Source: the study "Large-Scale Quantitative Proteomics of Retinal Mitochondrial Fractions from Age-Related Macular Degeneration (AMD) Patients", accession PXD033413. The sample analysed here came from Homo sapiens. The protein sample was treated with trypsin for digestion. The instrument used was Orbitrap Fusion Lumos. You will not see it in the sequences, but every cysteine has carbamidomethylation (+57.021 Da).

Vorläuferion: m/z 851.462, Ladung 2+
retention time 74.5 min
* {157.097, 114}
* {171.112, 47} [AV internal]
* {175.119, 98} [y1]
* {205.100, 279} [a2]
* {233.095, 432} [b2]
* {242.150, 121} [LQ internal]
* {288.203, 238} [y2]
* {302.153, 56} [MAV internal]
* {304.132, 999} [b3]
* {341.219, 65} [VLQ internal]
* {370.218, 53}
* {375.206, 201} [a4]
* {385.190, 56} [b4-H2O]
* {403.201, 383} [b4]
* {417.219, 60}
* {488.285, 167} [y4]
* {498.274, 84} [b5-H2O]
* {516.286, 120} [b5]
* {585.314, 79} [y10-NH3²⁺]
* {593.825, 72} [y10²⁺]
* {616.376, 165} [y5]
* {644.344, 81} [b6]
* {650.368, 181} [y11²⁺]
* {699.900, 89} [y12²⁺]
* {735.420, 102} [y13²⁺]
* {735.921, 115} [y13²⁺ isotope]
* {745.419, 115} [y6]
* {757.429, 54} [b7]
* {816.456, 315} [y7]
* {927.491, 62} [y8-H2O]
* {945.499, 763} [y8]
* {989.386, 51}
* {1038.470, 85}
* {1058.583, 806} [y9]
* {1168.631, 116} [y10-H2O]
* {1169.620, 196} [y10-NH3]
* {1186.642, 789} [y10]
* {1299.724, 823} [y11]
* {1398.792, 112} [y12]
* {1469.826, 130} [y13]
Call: TMAVLQIEAEKAELR, 99%
Formula: C73H128N20O24S | Share of listed intensity explained: 96% | Bonds covered: 12 of 14 | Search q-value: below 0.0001 | From protein: NADH dehydrogenase [ubiquinone] 1 beta subcomplex subunit 5, mitochondrial (NDUFB5, O43674) | Organism: Homo sapiens | Precursor neutral mass: 1700.909 Da | Order taken from the database: T1-M2, A12-E13